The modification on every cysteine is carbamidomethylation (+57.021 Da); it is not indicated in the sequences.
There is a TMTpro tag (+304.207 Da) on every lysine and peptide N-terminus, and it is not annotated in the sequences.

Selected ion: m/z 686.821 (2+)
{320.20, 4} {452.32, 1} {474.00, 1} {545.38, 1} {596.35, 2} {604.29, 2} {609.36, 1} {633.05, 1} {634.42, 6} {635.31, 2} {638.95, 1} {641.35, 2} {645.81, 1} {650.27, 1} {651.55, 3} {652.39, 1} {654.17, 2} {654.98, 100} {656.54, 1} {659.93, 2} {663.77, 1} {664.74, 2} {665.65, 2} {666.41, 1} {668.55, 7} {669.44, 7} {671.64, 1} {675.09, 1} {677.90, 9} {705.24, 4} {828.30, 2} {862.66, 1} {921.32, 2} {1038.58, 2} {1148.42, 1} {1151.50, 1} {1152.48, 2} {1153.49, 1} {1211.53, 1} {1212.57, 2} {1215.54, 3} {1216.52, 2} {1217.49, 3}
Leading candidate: M[+15.9949]SECPICR (confidence 0.90)
Formula: C48[13C]7H94N14[15N]2O18S3 | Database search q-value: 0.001 | Precursor neutral mass: 1371.627 Da | Stretches of unproven order: M1-E3, C4-R8
Annotation: 705.24 [y5], 668.55 [b3], 677.90 [precursor-H2O^2+]

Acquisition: The sample was obtained from Homo sapiens. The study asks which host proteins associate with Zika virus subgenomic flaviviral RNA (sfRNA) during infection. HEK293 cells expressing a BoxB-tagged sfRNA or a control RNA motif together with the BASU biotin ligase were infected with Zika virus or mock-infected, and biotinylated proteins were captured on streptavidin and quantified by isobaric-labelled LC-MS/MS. Sample conditions: strain: HEK293; material: streptavidin pulldown of cell lysate; extract: biotinylated proteins (BASU proximity labelling, streptavidin enrichment); mixed conditions: ZIKV sfRNA-BoxB or control RNA motif, Zika virus or mock infection. Protease used: trypsin. MS instrument: Q Exactive HF | fragmentation: CID. MS2 resolution: low (0.5 m/z tolerance).